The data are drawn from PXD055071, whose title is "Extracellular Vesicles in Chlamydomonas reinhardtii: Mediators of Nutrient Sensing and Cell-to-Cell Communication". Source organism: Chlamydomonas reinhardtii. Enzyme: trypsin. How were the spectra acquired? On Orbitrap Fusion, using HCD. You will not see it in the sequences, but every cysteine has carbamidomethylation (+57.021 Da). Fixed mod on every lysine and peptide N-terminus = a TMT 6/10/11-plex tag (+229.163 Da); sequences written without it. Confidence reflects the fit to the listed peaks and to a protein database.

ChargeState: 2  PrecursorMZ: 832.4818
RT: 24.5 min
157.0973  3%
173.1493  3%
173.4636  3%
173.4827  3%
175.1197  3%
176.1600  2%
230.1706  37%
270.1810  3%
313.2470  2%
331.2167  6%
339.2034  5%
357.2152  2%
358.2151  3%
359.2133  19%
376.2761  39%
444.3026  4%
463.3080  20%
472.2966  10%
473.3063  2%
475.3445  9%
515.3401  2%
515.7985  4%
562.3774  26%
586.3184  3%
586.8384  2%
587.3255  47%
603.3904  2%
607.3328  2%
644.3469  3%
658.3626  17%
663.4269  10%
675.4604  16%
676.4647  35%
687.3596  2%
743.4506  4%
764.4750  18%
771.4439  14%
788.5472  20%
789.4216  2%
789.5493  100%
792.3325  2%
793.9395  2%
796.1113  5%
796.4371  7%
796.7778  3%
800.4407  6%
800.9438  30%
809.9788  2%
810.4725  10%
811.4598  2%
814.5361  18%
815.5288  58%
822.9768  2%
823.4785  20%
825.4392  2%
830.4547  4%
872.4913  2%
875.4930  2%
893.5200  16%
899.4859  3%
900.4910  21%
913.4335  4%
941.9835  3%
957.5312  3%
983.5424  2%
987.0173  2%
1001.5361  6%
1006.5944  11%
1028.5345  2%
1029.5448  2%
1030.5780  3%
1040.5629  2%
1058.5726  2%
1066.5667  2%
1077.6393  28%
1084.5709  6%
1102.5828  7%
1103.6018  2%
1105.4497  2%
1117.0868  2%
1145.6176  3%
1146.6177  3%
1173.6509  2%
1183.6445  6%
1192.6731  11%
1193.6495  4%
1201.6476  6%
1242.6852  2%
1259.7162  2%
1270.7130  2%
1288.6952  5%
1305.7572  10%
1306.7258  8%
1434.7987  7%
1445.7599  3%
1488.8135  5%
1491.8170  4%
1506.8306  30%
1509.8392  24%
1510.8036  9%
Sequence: ELDALETTVSK, probability 0.99
PTMs: only the fixed ones; Molecular formula: C67[13C]8H128N14[15N]2O25; Theoretical neutral mass: 1662.9446 Da; Precursor mass error: +2.7 ppm; Share of listed intensity explained: 45%; Taxon: Chlamydomonas reinhardtii; Observed mass: 1662.949 Da; Order not shown by the fragments: none
Peak labels: 230.1706 (cleaved tag); 331.2167 (a1); 359.2133 (b1); 376.2761 (y1); 444.3026 (a2); 463.3080 (y2); 472.2966 (b2); 562.3774 (y3); 587.3255 (b3); 658.3626 (b4); 663.4269 (y4); 743.4506 (a5); 764.4750 (y5); 771.4439 (b5); 823.4785 (precursor-H2O++); 872.4913 (a6); 875.4930 (y6-H2O); 893.5200 (y6); 900.4910 (b6); 1001.5361 (b7); 1006.5944 (y7); 1077.6393 (y8); 1084.5709 (b8-H2O); 1102.5828 (b8); 1183.6445 (b9-H2O); 1192.6731 (y9); 1201.6476 (b9); 1288.6952 (b10); 1305.7572 (y10)